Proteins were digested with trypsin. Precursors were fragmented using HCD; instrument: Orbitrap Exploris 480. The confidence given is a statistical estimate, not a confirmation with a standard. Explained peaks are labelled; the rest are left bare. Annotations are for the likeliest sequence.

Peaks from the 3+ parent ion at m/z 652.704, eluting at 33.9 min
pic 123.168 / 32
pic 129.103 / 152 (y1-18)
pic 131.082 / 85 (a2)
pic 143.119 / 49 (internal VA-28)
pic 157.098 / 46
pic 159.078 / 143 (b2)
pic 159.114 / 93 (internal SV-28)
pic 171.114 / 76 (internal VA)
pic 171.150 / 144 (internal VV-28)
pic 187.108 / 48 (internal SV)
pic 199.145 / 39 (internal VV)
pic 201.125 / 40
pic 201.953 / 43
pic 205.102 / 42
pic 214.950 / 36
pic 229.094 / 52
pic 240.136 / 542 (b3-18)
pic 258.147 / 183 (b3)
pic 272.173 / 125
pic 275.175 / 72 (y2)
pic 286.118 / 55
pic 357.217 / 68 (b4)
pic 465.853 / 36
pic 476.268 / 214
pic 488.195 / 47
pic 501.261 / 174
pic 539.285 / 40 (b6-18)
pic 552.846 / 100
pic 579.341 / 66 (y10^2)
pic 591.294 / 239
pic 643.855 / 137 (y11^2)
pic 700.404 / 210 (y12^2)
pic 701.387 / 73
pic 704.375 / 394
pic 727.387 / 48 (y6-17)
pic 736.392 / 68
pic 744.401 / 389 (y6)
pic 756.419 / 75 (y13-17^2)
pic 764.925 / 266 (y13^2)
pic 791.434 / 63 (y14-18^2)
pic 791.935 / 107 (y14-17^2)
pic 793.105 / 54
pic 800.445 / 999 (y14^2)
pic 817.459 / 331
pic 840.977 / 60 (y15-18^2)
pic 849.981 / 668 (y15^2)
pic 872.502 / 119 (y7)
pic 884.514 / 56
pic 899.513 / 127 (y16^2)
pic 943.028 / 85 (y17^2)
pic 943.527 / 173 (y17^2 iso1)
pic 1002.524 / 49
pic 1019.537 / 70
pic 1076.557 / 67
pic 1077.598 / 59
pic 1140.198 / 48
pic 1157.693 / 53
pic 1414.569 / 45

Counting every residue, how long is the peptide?
Number of residues: 18.

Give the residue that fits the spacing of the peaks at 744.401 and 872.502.
They sit 128.101 apart, and that matches lysine (K) (residue mass 128.095).

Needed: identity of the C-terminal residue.
It is lysine (K).

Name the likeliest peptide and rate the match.
1. ASVVAELETLAKPTRDQK 0.99

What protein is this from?
Chaperonin GroEL (groL, A0A4V0YRB5, Solidesulfovibrio carbinolicus), residues 125 to 142.

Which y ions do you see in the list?
y2, y6, y7, y10, y11, y12, y13, y14, y15, y16 and y17.